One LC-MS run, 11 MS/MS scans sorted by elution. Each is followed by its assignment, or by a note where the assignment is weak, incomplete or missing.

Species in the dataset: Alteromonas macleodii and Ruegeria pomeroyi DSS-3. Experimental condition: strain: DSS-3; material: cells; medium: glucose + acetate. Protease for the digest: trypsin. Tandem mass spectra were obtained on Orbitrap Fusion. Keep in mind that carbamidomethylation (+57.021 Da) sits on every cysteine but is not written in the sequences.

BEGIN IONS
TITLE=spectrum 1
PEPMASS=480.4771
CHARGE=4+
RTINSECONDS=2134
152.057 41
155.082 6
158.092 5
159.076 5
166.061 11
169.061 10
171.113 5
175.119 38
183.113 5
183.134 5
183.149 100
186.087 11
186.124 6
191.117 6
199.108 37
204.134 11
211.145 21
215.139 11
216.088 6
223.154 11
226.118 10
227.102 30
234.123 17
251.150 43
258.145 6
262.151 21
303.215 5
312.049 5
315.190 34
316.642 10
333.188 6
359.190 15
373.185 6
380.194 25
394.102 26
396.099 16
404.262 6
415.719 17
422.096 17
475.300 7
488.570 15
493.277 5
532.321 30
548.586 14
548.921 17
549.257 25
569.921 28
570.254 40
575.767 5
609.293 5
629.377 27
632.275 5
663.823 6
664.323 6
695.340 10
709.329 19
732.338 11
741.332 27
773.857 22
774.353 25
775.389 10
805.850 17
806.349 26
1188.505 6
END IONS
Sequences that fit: no reliable match

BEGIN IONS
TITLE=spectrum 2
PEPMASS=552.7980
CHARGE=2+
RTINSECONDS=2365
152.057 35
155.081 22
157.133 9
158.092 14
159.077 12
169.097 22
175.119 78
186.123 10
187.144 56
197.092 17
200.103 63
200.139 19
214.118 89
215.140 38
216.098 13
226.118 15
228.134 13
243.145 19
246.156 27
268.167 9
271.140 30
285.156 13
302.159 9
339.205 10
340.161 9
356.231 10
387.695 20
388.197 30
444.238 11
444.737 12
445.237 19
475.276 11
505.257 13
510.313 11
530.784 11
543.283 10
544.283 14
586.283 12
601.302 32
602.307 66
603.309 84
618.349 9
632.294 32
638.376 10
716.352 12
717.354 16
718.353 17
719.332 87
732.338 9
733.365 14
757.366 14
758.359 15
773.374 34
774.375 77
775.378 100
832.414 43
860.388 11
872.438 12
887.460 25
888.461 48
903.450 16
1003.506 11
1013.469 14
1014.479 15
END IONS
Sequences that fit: {"TGGSFGAPVRR": "50%"}
Matched peaks:
175.119	y1
159.077	b2
216.098	b3
774.375	b9
158.092	y1-17
510.313	y4-17
638.376	y6-17
544.283	prec-17^2
Likely co-fragmented peptide: SERDLMQAR (2+), giving y2 246.156, y4 505.257, b6 732.338, y6 733.365, b7 860.388

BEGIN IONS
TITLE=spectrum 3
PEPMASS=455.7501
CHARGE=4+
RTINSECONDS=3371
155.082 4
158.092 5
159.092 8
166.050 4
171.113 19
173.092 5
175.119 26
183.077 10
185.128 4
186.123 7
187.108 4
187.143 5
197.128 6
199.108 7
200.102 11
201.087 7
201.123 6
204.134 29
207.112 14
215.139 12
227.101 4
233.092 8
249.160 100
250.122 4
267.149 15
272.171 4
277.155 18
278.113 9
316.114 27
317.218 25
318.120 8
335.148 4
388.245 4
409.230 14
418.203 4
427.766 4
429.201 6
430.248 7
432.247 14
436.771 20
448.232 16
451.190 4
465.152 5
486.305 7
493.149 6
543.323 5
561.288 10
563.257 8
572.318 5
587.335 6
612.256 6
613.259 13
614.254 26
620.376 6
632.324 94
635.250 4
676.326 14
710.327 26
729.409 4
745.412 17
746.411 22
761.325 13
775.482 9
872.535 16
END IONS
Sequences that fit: {"AVYNPTSDVPPKKFQK as its M+1 isotope": "85%"}
Share of listed intensity explained: 10%
Stretches of unproven order: A1-V2, Y3-T6, S7-D8, P11-K16
Matched peaks:
775.482	y6
388.245	y6^2
872.535	y7
436.771	y7^2
486.305	y8^2
587.335	y10^2
171.113	b2
Likely co-fragmented peptide: YLAEDLGK (2+), giving y2 204.134, b2 277.155, y3 317.218, y4 432.247, y5 561.288, y6 632.324, y7 745.412

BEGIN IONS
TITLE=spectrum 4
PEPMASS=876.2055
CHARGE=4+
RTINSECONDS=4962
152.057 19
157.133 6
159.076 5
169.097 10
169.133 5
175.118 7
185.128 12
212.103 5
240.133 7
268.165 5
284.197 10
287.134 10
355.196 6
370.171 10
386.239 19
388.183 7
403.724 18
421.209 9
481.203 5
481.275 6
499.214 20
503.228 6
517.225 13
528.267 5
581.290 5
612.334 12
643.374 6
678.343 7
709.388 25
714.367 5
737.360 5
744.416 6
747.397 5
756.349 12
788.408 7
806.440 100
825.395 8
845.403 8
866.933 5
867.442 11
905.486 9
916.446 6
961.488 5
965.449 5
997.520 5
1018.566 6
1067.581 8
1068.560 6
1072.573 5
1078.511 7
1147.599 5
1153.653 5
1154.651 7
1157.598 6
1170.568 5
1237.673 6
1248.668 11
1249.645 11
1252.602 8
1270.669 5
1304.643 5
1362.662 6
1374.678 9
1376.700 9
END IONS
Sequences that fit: {"AGEQTLPTVVALNEGGFVVAWTNLTSRPDTMAR": "40%"}
Matched peaks:
175.118	y1
1147.599	y10
421.209	y11^3
1362.662	y12
1067.581	b11
916.446	y8-17

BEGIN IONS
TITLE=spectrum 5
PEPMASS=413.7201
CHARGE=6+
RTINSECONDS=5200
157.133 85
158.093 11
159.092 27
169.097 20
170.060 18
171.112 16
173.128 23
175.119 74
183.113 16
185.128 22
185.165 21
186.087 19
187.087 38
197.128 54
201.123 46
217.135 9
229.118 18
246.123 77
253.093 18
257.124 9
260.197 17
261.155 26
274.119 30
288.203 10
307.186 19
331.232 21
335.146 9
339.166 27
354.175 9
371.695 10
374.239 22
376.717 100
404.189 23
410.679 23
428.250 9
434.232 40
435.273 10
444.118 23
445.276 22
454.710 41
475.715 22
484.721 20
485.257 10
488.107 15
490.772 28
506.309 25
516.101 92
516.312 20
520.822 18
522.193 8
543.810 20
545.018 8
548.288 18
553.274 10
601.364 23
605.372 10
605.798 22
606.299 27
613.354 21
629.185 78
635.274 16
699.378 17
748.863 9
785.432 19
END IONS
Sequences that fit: no peptide assigned

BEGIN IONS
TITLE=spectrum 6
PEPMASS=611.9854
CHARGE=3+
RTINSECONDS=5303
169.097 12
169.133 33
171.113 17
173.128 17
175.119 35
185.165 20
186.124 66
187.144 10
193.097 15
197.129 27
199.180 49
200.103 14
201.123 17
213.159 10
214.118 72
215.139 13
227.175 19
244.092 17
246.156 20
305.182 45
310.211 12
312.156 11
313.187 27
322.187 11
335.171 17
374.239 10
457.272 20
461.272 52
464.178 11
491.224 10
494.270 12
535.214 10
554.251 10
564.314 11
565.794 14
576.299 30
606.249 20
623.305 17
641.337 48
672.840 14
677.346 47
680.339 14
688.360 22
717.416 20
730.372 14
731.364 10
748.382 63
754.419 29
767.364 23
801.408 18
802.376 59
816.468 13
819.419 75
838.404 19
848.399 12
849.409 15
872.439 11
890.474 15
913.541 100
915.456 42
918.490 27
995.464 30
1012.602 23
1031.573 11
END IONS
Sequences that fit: no peptide assigned

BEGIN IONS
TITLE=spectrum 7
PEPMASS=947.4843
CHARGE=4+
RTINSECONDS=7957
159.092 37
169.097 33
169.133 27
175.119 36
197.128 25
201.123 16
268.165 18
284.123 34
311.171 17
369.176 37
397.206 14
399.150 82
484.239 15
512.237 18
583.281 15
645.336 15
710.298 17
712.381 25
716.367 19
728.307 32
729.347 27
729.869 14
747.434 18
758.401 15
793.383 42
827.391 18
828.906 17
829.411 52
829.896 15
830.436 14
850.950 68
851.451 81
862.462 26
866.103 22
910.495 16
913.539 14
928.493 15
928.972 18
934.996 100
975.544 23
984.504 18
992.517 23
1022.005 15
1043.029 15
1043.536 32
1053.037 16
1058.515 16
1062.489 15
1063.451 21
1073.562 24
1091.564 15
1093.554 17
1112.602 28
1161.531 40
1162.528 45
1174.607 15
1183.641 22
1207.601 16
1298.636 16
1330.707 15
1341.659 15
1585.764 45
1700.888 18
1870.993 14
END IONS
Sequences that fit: unassigned

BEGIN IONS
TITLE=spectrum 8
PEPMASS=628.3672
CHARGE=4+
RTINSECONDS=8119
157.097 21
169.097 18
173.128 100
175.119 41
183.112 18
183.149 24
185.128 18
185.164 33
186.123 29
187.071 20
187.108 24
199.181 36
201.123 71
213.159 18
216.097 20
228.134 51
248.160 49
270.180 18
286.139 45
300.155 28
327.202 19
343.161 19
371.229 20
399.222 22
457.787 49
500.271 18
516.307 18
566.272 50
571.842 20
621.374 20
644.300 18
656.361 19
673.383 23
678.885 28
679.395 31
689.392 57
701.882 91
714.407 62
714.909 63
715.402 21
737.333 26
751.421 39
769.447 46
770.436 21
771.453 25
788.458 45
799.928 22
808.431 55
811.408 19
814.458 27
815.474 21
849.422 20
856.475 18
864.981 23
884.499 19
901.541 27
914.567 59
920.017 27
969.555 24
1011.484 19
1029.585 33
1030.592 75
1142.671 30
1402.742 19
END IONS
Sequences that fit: {"IKELEGVLSLADVIDPTKLSGAIK as its M+1 isotope": "90%"}
Share of listed intensity explained: 34%
Stretches of unproven order: I1-E3, L4-V7, P16-I23
Matched peaks:
914.567	y9
457.787	y9^2
1029.585	y10
1142.671	y11
571.842	y11^2
621.374	y12^2
678.885	y13^2
714.407	y14^2
814.458	y16^2
371.229	b3
769.447	b7
969.555	b9
788.458	b23^3
751.421	b7-18
216.097	SGA internal
286.139	EGV internal
300.155	LEG internal
327.202	PTK internal
399.222	LEGV internal
500.271	KELE internal
714.909	y14^2 isotope
Likely co-fragmented peptide: GVINVGDSIEIVGIRDTK (3+), giving b2 157.097, y2 248.160, b3 270.180, y6 689.392, y8 901.541, y9 1030.592, y13 1402.742

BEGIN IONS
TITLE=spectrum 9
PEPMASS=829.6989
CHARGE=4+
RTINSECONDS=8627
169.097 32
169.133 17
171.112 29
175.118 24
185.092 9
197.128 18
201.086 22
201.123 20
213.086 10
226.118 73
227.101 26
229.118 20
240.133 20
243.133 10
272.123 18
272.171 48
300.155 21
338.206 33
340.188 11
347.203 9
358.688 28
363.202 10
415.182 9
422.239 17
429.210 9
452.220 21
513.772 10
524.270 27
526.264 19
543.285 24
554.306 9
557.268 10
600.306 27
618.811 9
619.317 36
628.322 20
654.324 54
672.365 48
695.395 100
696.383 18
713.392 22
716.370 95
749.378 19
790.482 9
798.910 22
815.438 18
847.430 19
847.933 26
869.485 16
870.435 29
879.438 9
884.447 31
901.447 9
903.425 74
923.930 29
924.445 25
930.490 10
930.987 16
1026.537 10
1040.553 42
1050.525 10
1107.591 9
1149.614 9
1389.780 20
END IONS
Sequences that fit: no reliable match

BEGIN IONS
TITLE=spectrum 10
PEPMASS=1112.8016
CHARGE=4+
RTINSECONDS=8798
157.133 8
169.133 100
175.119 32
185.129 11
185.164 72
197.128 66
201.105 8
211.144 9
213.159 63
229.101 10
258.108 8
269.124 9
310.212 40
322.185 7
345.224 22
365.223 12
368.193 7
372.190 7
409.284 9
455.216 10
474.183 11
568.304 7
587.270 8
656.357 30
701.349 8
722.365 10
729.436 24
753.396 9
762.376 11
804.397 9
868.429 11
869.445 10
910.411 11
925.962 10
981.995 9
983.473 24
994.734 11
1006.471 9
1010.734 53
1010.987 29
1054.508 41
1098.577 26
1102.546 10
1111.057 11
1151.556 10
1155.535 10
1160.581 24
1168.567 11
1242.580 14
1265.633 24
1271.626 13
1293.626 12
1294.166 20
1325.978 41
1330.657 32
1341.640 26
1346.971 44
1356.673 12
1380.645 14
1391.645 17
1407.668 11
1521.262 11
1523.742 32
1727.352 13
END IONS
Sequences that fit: unidentified

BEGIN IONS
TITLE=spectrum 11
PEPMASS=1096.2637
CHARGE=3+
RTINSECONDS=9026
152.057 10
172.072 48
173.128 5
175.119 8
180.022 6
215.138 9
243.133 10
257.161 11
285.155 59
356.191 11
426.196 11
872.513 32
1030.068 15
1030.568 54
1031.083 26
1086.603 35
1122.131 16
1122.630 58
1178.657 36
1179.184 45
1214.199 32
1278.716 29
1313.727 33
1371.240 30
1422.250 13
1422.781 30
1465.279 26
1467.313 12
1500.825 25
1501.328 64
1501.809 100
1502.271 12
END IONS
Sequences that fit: no reliable match